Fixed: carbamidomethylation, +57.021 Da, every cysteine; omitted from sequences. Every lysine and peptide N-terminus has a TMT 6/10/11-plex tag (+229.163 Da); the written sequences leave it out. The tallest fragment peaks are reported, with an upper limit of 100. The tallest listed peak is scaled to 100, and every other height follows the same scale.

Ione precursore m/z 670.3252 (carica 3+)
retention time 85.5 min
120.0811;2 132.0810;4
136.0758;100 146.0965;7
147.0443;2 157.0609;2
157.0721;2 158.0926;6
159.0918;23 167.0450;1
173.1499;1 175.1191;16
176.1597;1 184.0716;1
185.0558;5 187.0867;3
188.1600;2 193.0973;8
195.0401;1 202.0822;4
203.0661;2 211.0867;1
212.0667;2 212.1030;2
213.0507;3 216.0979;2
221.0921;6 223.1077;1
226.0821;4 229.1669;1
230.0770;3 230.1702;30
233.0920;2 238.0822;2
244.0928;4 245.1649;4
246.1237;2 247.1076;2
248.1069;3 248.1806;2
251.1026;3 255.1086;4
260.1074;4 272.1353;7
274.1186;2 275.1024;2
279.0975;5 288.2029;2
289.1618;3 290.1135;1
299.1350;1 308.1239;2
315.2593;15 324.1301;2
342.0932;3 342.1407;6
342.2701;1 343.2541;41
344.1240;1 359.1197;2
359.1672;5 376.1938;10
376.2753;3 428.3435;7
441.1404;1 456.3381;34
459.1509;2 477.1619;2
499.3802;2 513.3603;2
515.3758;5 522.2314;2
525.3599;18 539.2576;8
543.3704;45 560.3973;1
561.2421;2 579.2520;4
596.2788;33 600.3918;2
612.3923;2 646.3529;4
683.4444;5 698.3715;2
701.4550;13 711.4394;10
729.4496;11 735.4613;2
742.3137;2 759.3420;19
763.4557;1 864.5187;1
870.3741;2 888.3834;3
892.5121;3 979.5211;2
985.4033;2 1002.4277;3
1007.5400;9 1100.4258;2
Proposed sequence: LISWYDNEYGYSNR
Assignment confidence: 99%
PTMs: only the fixed ones
Molecular formula: C89[13C]4H130N21[15N]O28
Matched intensity: 82%
Bond coverage: 13 of 13
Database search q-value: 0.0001
Residues the ladder does not order: none
Annotated peaks: 136.0758 -> Imm-Y; 158.0926 -> y1-NH3; 159.0918 -> Imm-W; 175.1191 -> y1; 184.0716 -> SN-H2O internal; 193.0973 -> YG-CO internal; 202.0822 -> SN internal; 216.0979 -> NE-CO internal; 221.0921 -> YG internal; 223.1077 -> YS-CO internal; 226.0821 -> NE-H2O internal; 230.0770 -> DN internal; 230.1702 -> tag ion; 233.0920 -> YS-H2O internal; 244.0928 -> NE internal; 246.1237 -> SW-CO internal; 251.1026 -> YS internal; 272.1353 -> y2-NH3; 274.1186 -> SW internal; 279.0975 -> YD internal; 289.1618 -> y2; 290.1135 -> GYS-H2O internal; 308.1239 -> GYS internal; 315.2593 -> a1; 343.2541 -> b1; 359.1197 -> DNE internal; 359.1672 -> y3-NH3; 376.1938 -> y3; 428.3435 -> a2; 456.3381 -> b2; 515.3758 -> a3; 522.2314 -> y4-NH3; 525.3599 -> b3-H2O; 539.2576 -> y4; 543.3704 -> b3; 579.2520 -> y5-NH3; 596.2788 -> y5; 701.4550 -> a4; 711.4394 -> b4-H2O; 729.4496 -> b4; 742.3137 -> y6-NH3; 759.3420 -> y6; 864.5187 -> a5; 870.3741 -> y7-H2O; 888.3834 -> y7; 892.5121 -> b5; 985.4033 -> y8-NH3; 1002.4277 -> y8; 1007.5400 -> b6; 1100.4258 -> y9-NH3

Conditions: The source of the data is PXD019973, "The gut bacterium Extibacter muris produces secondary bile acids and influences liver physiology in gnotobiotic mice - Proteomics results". The sample under study is from Mus musculus. The sample: material: liver. Digestion of the proteins employed trypsin. Source instrument: Q Exactive HF.